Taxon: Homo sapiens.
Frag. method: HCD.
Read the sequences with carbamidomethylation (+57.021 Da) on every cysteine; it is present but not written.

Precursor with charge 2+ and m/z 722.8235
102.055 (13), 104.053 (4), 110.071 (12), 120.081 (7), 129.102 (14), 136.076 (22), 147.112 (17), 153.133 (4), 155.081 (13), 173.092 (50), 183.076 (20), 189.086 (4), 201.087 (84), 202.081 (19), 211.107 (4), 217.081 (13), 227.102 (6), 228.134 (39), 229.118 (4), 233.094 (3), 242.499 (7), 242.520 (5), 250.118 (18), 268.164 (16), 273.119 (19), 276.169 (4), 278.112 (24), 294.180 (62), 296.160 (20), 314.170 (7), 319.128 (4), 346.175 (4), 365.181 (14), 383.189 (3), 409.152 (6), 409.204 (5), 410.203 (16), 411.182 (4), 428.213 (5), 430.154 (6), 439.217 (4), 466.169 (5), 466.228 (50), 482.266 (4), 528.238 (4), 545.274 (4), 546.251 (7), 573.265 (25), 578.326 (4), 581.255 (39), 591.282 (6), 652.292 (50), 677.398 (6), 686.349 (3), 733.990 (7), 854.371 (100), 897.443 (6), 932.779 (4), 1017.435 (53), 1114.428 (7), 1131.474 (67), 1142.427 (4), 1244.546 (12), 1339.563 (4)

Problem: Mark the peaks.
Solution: y_1+ = 147.112, y_2+ = 294.180, y_3+ = 409.204, y_4+ = 466.228, y_5+ = 581.255, y_6+ = 652.292, y_8+ = 854.371, y_9+ = 1017.435, y_10+ = 1131.474, b_2+ = 201.087, b_3+ = 314.170, b_4+ = 428.213, b_5+ = 591.282, y_1-H2O+ = 129.102, y_2-H2O+ = 276.169, b_2-H2O+ = 183.076, b_3-H2O+ = 296.160, b_4-H2O+ = 410.203, b_4-NH3+ = 411.182, b_5-H2O+ = 573.265, a_1+ = 102.055, a_2+ = 173.092, int IN = 228.134, int NY-CO = 250.118, int NY = 278.112, int NYM = 409.152, imm(M) = 104.053, imm(F) = 120.081, imm(Y) = 136.076

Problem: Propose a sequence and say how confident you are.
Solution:
1) EAINYMAADGDFK (prob. 99%)

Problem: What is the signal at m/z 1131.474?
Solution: The m/z 1131.474 peak is y_10+, meaning the last 10 residues (NYMAADGDFK), charge 1+.

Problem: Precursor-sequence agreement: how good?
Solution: The error is -1.1 ppm, given a calculated m/z of 722.8243.

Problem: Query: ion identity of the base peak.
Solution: m/z 854.371: y_8+, the last 8 residues (MAADGDFK), charge 1+.

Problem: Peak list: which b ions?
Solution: b2, b3, b4 and b5.